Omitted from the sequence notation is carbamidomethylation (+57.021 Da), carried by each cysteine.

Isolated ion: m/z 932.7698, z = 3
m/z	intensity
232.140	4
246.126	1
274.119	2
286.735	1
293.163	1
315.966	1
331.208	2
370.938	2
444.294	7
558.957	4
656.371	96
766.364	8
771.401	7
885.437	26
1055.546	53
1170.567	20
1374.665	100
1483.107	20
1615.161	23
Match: SWNFNYGPAGQSIGFDGLNDPDIVGR 90%
Precursor neutral mass: 2795.288 Da | Order not shown by the fragments: S1-W2, N3-I13, G14-F15, G17-L18, P21-D22, G25-R26
Labelled peaks:
- y2, 232.140
- a2, 246.126
- b2, 274.119
- y3, 331.208
- y4, 444.294
- y6, 656.371
- y7, 771.401
- y8, 885.437
- y10, 1055.546
- y11, 1170.567
- y13, 1374.665

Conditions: The proteins had been digested by trypsin. Acquired on Q Exactive.